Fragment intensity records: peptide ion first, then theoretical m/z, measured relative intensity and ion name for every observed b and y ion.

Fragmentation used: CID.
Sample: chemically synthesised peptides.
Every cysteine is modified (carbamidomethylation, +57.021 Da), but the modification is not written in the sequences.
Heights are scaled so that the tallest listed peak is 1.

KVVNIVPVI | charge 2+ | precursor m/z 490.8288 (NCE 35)
221.145   0.001 <b4++>
228.171   0.015 <b2>
231.170   0.113 <y2>
327.221   0.061 <b6++>
327.239   0.061 <b3>
328.223   0.891 <y3>
375.747   0.092 <b7++>
425.281   0.168 <b8++>
427.292   0.504 <y4>
441.282   0.020 <b4>
540.376   0.008 <y5>
554.366   0.495 <b5>
653.434   1.000 <b6>
654.419   0.339 <y6>
750.487   0.028 <b7>
753.487   0.018 <y7>
849.556   0.275 <b8>
852.555   0.004 <y8>

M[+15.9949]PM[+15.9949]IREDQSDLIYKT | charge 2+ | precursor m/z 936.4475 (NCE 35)
392.131   0.001 <b3>
411.224   0.056 <y3>
453.196   0.006 <b7++>
505.215   0.003 <b4>
517.226   0.006 <b8++>
524.308   0.020 <y4>
606.293   0.005 <y10++>
618.255   0.122 <b10++>
637.392   0.092 <y5>
661.316   0.074 <b5>
674.797   0.226 <b11++>
684.344   0.002 <y11++>
731.339   0.107 <b12++>
752.419   0.010 <y6>
790.359   0.024 <b6>
812.871   0.114 <b13++>
814.403   0.061 <y13++>
862.930   0.015 <y14++>
876.918   0.064 <b14++>
905.386   1.000 <b7>
967.509   0.088 <y8>
1033.444   0.015 <b8>
1082.536   0.015 <y9>
1120.476   0.016 <b9>
1211.579   0.004 <y10>
1235.503   0.124 <b10>
1348.587   0.069 <b11>
1367.680   0.005 <y11>
1461.671   0.289 <b12>
1480.764   0.002 <y12>
1624.734   0.081 <b13>
1752.829   0.001 <b14>

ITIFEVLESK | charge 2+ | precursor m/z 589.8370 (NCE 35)
215.139   0.199 <b2>
234.145   0.107 <y2>
288.174   0.001 <y5++>
328.223   0.031 <b3>
363.187   0.296 <y3>
426.229   0.004 <y7++>
475.292   0.067 <b4>
476.271   0.214 <y4>
482.771   0.257 <y8++>
533.295   0.022 <y9++>
575.340   0.169 <y5>
604.334   0.025 <b5>
703.403   0.151 <b6>
704.383   0.387 <y6>
816.487   0.186 <b7>
851.451   0.827 <y7>
945.529   0.078 <b8>
964.535   1.000 <y8>
1032.561   0.015 <b9>
1065.583   0.129 <y9>

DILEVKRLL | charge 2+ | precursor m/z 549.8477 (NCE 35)
229.118   0.294 <b2>
245.186   0.040 <y2>
265.195   0.001 <y4++>
314.729   0.086 <y5++>
342.202   0.207 <b3>
379.250   0.138 <y6++>
401.287   0.321 <y3>
427.758   0.107 <b7++>
435.792   1.000 <y7++>
471.245   0.301 <b4>
484.300   0.199 <b8++>
492.334   0.741 <y8++>
529.382   0.543 <y4>
570.313   0.068 <b5>
628.450   0.724 <y5>
698.408   0.003 <b6>
757.493   0.674 <y6>
854.509   0.080 <b7>
870.577   0.350 <y7>
967.594   0.012 <b8>
983.661   0.001 <y8>

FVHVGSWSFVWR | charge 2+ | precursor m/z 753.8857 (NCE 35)
247.144   0.007 <b2>
361.198   0.038 <y2>
384.203   0.240 <b3>
407.206   0.001 <b7++>
460.267   0.027 <y3>
483.271   0.140 <b4>
484.243   0.025 <y7++>
524.256   0.004 <b9++>
540.293   0.041 <b5>
562.288   0.004 <y9++>
607.335   0.041 <y4>
627.325   0.051 <b6>
630.817   1.000 <y10++>
680.352   0.044 <y11++>
694.367   0.093 <y5>
813.404   0.044 <b7>
880.446   0.099 <y6>
900.436   0.026 <b8>
967.478   0.110 <y7>
1024.500   0.723 <y8>
1047.505   0.017 <b9>
1123.568   0.286 <y9>
1146.573   0.048 <b10>
1260.627   0.039 <y10>
1332.652   0.018 <b11>